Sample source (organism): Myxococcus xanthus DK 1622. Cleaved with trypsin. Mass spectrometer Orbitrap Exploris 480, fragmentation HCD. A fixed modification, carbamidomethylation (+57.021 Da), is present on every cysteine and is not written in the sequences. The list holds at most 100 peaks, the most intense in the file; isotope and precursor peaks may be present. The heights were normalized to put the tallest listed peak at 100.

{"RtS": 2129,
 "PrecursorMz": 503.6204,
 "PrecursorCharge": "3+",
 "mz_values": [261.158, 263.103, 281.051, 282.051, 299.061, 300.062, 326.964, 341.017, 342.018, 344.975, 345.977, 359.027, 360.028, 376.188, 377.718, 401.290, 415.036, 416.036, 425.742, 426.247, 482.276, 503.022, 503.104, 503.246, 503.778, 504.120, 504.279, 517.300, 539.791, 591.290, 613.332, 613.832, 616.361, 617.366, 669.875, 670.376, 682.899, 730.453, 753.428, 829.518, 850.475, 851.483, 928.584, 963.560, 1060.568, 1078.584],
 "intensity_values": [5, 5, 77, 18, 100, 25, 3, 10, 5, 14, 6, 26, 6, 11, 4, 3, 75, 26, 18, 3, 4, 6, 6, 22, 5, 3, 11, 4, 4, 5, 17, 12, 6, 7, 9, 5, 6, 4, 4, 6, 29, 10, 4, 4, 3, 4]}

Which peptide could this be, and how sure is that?
* GILFDLPHVLEGAK	near certain

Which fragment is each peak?
517.300 y5; 616.361 y6; 753.428 y7; 850.475 y8; 425.742 y8++; 963.560 y9; 482.276 y9++; 1078.584 y10; 539.791 y10++; 613.332 y11++; 669.875 y12++; 1060.568 y10-H2O; 376.188 internal-LFD; 426.247 y8++ M+1; 613.832 y11++ M+1; 670.376 y12++ M+1; 851.483 y8 M+1

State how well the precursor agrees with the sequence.
Error -0.3 ppm vs. calculated m/z 503.6206.